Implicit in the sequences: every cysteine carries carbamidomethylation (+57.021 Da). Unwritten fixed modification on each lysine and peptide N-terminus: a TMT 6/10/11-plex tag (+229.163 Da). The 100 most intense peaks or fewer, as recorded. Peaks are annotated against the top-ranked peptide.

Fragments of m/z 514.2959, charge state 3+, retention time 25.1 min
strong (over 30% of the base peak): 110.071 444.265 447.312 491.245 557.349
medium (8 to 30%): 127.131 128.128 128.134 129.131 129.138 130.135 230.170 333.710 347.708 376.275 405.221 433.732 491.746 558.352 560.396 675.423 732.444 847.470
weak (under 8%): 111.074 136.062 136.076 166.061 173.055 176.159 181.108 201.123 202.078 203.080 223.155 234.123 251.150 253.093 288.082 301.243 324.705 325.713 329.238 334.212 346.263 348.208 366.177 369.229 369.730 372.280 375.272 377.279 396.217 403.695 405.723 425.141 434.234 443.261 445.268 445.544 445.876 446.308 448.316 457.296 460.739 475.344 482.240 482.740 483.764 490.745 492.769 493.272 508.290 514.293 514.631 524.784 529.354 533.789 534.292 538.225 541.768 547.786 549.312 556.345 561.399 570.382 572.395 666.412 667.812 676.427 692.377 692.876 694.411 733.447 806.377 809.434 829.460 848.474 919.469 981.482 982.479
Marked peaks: 376.275 y(1), 447.312 y(2), 560.396 y(3), 675.423 y(4), 732.444 y(5), 847.470 y(6), 492.769 y(7)(2+), 549.312 y(8)(2+), 329.238 b(1), 444.265 b(2), 557.349 b(3), 694.411 b(4), 347.708 b(4)(2+), 809.434 b(5), 405.221 b(5)(2+), 433.732 b(6)(2+), 981.482 b(7), 491.245 b(7)(2+), 547.786 b(8)(2+), 829.460 y(6)-H2O, 483.764 y(7)-H2O(2+), 396.217 b(5)-H2O(2+), 482.240 b(7)-H2O(2+), 301.243 a(1), 529.354 a(3), 666.412 a(4), 508.290 parent-H2O(3+), 514.293 parent(3+), 173.055 DG internal, 223.155 LH-CO internal, 251.150 LH internal, 253.093 HD internal, 288.082 DGD internal, 366.177 DLH internal, 425.141 HDGD internal, 110.071 imm. H, 230.170 whole tag, 127.131 tag reporter, 128.128 tag reporter, 128.134 tag reporter, 129.131 tag reporter, 129.138 tag reporter, 130.135 tag reporter, 111.074 imm. H iso1, 348.208 b(4)(2+) iso1, 377.279 y(1) iso1, 405.723 b(5)(2+) iso1, 434.234 b(6)(2+) iso1, 445.268 b(2) iso1, 448.316 y(2) iso1, 482.740 b(7)-H2O(2+) iso1, 491.746 b(7)(2+) iso1, 493.272 y(7)(2+) iso1, 514.631 parent(3+) iso1, 558.352 b(3) iso1, 561.399 y(3) iso1, 676.427 y(4) iso1, 733.447 y(5) iso1, 848.474 y(6) iso1, 982.479 b(7) iso1
Best hit: VDLHDGDIAK (prob. 99%)
PTMs: only the fixed ones | Mass error: -0.2 ppm | Explained intensity: 90% | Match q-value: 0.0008 | Precursor neutral mass: 1539.866 Da

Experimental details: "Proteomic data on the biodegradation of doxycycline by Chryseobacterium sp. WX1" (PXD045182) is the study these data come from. The sample derives from Chryseobacterium sp. P567. Experimental condition: strain: WX1; material: cells; time: 24 h; medium: doxycycline degradation medium. The sample was digested using trypsin. The instrument in this experiment was Orbitrap Exploris 480; ions were fragmented by HCD.